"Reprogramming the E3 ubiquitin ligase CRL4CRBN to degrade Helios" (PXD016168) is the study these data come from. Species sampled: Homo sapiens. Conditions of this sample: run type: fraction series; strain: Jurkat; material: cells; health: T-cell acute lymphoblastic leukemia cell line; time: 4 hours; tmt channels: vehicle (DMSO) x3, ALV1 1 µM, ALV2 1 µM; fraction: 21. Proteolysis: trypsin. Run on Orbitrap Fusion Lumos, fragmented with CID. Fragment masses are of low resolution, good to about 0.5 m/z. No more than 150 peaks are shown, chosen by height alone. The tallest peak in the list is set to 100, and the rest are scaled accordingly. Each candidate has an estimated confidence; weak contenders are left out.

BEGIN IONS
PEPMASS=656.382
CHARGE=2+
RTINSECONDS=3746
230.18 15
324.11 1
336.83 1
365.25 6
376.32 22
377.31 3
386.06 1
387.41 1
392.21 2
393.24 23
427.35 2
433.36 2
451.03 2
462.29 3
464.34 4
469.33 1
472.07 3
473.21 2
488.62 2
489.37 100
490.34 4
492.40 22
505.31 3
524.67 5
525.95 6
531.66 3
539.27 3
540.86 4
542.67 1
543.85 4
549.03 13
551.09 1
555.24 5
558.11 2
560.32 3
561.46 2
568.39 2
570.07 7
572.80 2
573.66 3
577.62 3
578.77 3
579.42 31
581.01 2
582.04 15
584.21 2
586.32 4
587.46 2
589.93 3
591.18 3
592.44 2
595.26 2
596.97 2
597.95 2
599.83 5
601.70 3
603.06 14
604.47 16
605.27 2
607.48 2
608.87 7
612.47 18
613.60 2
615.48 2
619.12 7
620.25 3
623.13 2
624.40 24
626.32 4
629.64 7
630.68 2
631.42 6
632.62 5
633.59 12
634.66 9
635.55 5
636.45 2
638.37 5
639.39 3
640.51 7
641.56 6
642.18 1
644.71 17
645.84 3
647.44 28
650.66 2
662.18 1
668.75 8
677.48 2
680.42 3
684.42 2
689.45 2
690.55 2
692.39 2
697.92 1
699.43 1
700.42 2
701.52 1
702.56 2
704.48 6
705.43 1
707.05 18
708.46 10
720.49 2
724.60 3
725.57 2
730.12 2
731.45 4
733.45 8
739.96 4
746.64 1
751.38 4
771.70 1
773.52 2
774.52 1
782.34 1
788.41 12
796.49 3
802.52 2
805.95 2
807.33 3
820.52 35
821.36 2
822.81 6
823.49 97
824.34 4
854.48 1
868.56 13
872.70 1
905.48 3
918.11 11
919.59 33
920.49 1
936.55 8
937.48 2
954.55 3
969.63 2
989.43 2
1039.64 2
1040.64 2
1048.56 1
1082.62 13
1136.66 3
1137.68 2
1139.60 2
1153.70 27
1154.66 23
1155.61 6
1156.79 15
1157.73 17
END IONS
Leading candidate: [TMT6plex]-YVSEDLK[TMT6plex] [99%]
PTMs: a TMT 6/10/11-plex tag on the N-terminus and a TMT 6/10/11-plex tag on K7; Molecular formula: C54[13C]8H100N10[15N]2O18; Intensity explained: 44%; Protein match: Switch-associated protein 70 (SWAP70, Q9UH65); Taxon: Homo sapiens; Stretches of unproven order: none
Marked peaks: 376.32 [y1]; 489.37 [y2]; 604.47 [y3]; 733.45 [y4]; 820.52 [y5]; 919.59 [y6]; 393.24 [b1]; 492.40 [b2]; 579.42 [b3]; 708.46 [b4]; 823.49 [b5]; 936.55 [b6]; 365.25 [a1]; 464.34 [a2]; 680.42 [a4]; 647.44 [parent-H2O++]; 377.31 [y1 isotope]; 490.34 [y2 isotope]; 821.36 [y5 isotope]; 824.34 [b5 isotope]; 920.49 [y6 isotope]; 937.48 [b6 isotope]